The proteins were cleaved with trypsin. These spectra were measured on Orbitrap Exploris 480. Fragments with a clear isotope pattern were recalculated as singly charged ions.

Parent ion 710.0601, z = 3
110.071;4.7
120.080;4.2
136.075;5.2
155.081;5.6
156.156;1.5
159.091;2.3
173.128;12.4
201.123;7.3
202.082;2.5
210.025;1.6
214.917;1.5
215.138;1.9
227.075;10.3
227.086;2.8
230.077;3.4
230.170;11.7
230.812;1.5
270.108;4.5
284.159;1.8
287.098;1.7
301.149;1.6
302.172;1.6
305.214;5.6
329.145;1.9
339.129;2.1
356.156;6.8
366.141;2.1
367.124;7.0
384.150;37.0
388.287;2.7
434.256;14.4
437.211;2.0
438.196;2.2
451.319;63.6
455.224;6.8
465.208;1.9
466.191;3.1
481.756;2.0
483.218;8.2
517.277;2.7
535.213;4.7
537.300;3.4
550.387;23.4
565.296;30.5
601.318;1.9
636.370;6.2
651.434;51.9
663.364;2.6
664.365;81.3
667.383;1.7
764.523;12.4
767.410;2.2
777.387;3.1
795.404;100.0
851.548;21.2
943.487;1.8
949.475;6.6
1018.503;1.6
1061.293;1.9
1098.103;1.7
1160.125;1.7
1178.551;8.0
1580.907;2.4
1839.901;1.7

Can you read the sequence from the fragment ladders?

The 3+ precursor ion, m/z 710.0601, has neutral mass 2127.158 Da.

Series: y; read from: C-terminus; start: water plus a proton (19.018):
y1 451.319: +432.301 = K(+304.21)
y2 550.387: +99.068 = V
y3 651.434: +101.047 = T
y4 764.523: +113.089 = L/I
y5 851.548: +87.025 = S
End of the y ladder to MH+: 1276.62 = an unread stretch

b series | from N-terminus | start H+ (1.007):
b1 434.256: +433.249 = E with the terminal +304.21
b2 565.296: +131.040 = M
b3 664.365: +99.069 = V
b4 795.404: +131.039 = M
b6 949.475: +154.071 = a gap (could be G + P, in either order)
b8 1178.551: +229.076 = a gap (could be D + N, in either order)

From b 1178.551, y 851.548 and the neutral mass: 99.07 = V

Together the steps give (tmtpro)-EMVM(154.071 Da)(229.076 Da)VSLTVK(tmtpro), with each open stretch written as its mass. Each L may be isoleucine.

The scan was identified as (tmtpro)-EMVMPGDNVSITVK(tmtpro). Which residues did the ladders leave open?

PG weighs 154.074, for the gap of 154.071.
DN weighs 229.070, for the gap of 229.076.
The whole peptide comes to 2127.156 Da, against 2127.158 measured.

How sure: very high
Matched peaks: int(PG) 155.081, int(SI-CO) 173.128, int(SI) 201.123, int(DN-CO) 202.082, int(IT) 215.138, int(DN) 230.077, int(PGD) 270.108, int(SIT-H2O) 284.159, int(GDN) 287.098, int(NVS) 301.149, int(SIT) 302.172, whole tag 305.214, int(DNV) 329.145, int(PGDN) 384.150, b1 434.256, y1 451.319, int(PGDNV) 483.218, a2 537.300, y2 550.387, b2 565.296, a3 636.370, y3 651.434, b3 664.365, y10++ 667.383, y4 764.523, a4 767.410, b4-H2O 777.387, b4 795.404, y5 851.548, b6 949.475, b8 1178.551